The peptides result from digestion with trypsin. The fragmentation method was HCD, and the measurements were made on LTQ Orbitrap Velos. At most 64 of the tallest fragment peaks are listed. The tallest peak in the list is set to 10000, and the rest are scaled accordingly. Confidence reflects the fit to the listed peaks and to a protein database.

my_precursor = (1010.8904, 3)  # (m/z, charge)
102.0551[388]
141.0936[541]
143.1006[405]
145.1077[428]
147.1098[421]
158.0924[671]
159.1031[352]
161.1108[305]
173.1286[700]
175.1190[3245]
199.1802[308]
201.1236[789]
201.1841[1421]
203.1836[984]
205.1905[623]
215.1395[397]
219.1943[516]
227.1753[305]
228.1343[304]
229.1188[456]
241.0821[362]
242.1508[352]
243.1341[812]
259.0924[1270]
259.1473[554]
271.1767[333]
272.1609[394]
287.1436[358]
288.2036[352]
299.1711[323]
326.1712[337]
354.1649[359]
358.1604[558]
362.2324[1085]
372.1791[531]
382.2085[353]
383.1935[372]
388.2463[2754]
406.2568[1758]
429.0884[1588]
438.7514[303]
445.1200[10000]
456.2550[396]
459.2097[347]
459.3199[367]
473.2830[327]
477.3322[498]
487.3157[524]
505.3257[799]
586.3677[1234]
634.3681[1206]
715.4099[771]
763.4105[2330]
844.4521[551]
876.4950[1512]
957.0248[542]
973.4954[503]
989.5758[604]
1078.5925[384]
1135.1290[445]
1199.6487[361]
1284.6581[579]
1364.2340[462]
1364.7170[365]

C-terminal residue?
R (arginine).

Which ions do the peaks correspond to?
y(1) at 175.12, y(2) at 288.20, y(4) at 473.28, y(5) at 586.37, y(6) at 715.41, y(7) at 844.45, y(8) at 973.50, y(17)^2 at 957.02, b(1) at 406.26, b(2) at 505.33, b(3) at 634.37, b(4) at 763.41, b(5) at 876.50, b(6) at 989.58, y(1)-NH3 at 158.09, y(2)-NH3 at 271.18, y(4)-NH3 at 456.26, y(11)-NH3 at 1284.66, b(2)-H2O at 487.32, a(2) at 477.33, int. TGL at 272.16, int. QVA at 299.17, int. EEL-H2O at 354.16, int. VEE at 358.16, int. EEL at 372.18, imm E at 102.06

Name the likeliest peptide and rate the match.
(itraq8)-TVEELLETGLIQVATREEELNAIR
How sure: 99%
Also possible: none

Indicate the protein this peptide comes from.
Kinectin 1 (Ktn1, A0A8I6A4W2, Rattus norvegicus), residues 748 to 771.

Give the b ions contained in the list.
b1, b2, b3, b4, b5 and b6.

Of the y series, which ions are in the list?
y1, y2, y4, y5, y6, y7, y8 and y17.

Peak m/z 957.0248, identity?
For m/z 957.0248, the assignment is y(17)^2: the last 17 residues (TGLIQVATREEELNAIR), charge 2+.